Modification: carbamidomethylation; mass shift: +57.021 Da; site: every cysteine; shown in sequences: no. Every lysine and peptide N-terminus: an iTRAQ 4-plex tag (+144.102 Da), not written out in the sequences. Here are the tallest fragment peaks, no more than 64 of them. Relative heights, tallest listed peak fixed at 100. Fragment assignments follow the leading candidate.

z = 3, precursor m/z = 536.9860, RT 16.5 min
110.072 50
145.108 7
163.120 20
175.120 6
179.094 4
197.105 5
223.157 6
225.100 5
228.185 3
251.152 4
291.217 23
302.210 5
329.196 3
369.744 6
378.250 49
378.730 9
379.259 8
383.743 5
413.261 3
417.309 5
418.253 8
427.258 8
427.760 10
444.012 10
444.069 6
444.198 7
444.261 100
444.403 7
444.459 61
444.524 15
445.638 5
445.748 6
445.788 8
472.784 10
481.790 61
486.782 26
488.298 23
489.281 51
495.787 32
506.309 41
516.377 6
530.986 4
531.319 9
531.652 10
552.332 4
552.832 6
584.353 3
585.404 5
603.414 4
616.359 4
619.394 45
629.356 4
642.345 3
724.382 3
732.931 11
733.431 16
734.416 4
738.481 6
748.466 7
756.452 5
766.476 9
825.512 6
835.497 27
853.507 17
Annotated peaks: y1 (291.217), y2 (378.250), y3 (506.309), y4 (619.394), y5 (756.452), y5^2 (378.730), b1 (417.309), b2 (516.377), b3 (603.414), b3^2 (302.210), b4 (766.476), b4^2 (383.743), b5 (853.507), b5^2 (427.258), b6^2 (495.787), b7^2 (552.332), b8^2 (616.359), y3-H2O (488.298), y3-NH3 (489.281), b3-H2O (585.404), b4-H2O (748.466), b5-H2O (835.497), b5-H2O^2 (418.253), b6-H2O^2 (486.782), a4 (738.481), a5 (825.512), p-H2O^3 (530.986), p-NH3^3 (531.319), SH-CO internal (197.105), HI-CO internal (223.157), SH internal (225.100), HI internal (251.152), immonium H (110.072), whole tag (145.108), y2 isotope (379.259), p-NH3^3 isotope (531.652), b7^2 isotope (552.832)
ID: KVSYSHIQSK 0.99
Modified residues: only the fixed ones
Calculated monoisotopic mass: 1607.9361 Da
Precursor error: +0.1 ppm
Share of listed intensity explained: 58%
Backbone bonds with an ion: 9 of 9
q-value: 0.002
Taxon: Homo sapiens

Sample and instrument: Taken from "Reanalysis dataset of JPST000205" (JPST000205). The specimen is from Homo sapiens. Experimental condition: strain: HCT116; material: cells; health: colorectal cancer; itraq mix: metastatic clone (116, 117) vs non-metastatic parent clone (114, 115). Protease for the digest: trypsin. The instrument was LTQ Orbitrap Velos.